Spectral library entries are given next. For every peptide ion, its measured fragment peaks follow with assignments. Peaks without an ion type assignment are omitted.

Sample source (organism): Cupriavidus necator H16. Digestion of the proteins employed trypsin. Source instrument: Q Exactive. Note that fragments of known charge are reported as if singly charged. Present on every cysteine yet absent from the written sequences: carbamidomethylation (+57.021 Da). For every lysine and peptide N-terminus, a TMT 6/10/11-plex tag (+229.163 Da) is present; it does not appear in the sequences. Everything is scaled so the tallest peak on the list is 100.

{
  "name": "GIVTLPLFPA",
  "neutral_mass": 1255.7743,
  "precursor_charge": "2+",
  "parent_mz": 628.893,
  "mz": [187.109, 713.479, 600.395, 120.082, 499.347, 582.384, 400.278, 923.615, 695.469, 685.484, 372.283, 230.172, 895.620, 334.178, 810.531, 287.194, 169.099, 572.400, 471.351],
  "abundance": [100, 51, 48, 41, 17, 16, 16, 13, 12, 10, 10, 8, 5, 5, 5, 4, 3, 3, 2],
  "label": ["y2", "b5", "b4", "immonium F", "b3", "b4-H2O", "b2", "b7", "b5-H2O", "a5", "a2", "tag ion", "a7", "y3", "b6", "b1", "y2-H2O", "a4", "a3"]
}
Assignment confidence: 99%

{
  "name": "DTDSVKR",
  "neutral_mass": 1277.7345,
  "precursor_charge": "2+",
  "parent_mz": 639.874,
  "mz": [230.172, 934.557, 718.481, 175.120, 561.275, 345.199, 1104.637, 112.088, 648.305, 701.453, 317.204, 158.094, 917.528, 833.507, 417.254, 446.248, 157.109, 458.778, 747.375, 515.353, 544.366, 719.386],
  "abundance": [100, 41, 39, 32, 22, 13, 10, 7, 5, 4, 4, 3, 3, 2, 2, 2, 2, 2, 2, 2, 2, 2],
  "label": ["tag ion", "y6", "y4", "y1", "b3", "b1", "b6", "immonium R-NH3", "b4", "y4-NH3", "a1", "y1-NH3", "y6-NH3", "y5", "y5++", "b2", "y1-H2O", "y6-H2O++", "b5", "y2-NH3", "SVK internal", "a5"]
}
Assignment confidence: 99%

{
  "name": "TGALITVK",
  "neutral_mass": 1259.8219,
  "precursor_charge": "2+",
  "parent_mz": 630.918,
  "mz": [230.171, 376.277, 576.394, 572.362, 459.278, 685.447, 786.494, 475.346, 689.478, 331.220, 930.624, 388.241, 303.225, 544.368, 431.284, 802.561, 867.551, 885.566, 768.484, 657.452, 359.247, 242.151],
  "abundance": [100, 45, 38, 35, 32, 22, 19, 17, 15, 14, 11, 11, 10, 10, 10, 9, 7, 6, 6, 4, 3, 2],
  "label": ["tag ion", "y1", "y3", "b4", "b3", "b5", "b6", "y2", "y4", "b1", "y7", "b2", "a1", "a4", "a3", "y5", "b7-H2O", "b7", "b6-H2O", "a5", "y1-NH3", "GAL internal"]
}
Assignment confidence: 99%

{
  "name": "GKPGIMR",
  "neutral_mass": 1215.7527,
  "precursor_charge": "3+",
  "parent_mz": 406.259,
  "mz": [1216.766, 883.617, 175.120, 798.528, 230.171, 911.612, 616.458, 573.319, 644.453, 104.054, 158.093, 1042.654, 112.088, 1014.656, 289.134, 770.531, 268.167, 556.293, 287.193, 306.160, 476.267],
  "abundance": [100, 29, 28, 22, 17, 14, 9, 8, 8, 7, 6, 5, 4, 3, 3, 3, 3, 2, 2, 2, 1],
  "label": ["precursor", "a5", "y1", "b4", "tag ion", "b5", "a2", "y5", "b2", "immonium M", "y1-NH3", "b6", "immonium R-NH3", "a6", "y2-NH3", "a4", "PGI internal", "y5-NH3", "b1", "y2", "y4"]
}
Assignment confidence: 99%